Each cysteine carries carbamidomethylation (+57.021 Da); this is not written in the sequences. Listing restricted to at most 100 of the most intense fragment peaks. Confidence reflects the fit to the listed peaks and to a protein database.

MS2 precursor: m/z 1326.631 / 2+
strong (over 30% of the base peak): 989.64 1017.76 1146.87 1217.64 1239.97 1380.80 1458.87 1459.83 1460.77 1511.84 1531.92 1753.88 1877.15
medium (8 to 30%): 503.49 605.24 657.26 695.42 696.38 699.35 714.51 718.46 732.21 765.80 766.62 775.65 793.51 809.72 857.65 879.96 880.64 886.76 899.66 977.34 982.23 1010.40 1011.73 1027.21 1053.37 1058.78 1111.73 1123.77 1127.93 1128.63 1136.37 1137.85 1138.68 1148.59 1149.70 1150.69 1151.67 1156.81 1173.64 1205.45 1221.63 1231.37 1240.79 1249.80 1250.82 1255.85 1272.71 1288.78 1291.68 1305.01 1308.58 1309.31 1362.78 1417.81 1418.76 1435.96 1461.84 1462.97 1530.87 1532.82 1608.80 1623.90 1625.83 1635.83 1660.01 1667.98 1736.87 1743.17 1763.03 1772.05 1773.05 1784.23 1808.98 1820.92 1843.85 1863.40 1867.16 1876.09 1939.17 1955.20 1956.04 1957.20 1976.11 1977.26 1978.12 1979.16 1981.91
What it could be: {"LNEINSDIQNMYAENQGLLETDK": "favoured", "INEINSDIQNMYAENQGLLETDK": "outside chance"}
I/L variants: identical fragment masses.
Explained peaks for the leading candidate:
605.24  y5
718.46  y6
775.65  y7
899.66  b8
1017.76  y9
1123.77  b10-H2O
1128.63  y10-H2O
1146.87  y10
1148.59  y20^2+
1217.64  y11
1272.71  b11
1362.78  y12-H2O
1380.80  y12
1417.81  b12-H2O
1418.76  b12-NH3
1511.84  y13
1608.80  y14-NH3
1625.83  y14
1635.83  b14
1736.87  y15-NH3
1753.88  y15
1867.16  y16
1981.91  y17

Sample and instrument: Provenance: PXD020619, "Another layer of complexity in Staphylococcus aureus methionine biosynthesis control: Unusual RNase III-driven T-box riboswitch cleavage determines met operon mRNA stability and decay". Taxon: Staphylococcus aureus subsp. aureus str. Newman. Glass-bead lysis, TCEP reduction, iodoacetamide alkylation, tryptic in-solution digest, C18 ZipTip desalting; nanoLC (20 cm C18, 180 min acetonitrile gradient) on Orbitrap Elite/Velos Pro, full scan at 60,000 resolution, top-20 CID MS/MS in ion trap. Proteins were proteolysed with trypsin. Fragmentation type: CID. Low-resolution MS/MS; allow 0.5 m/z on fragment masses.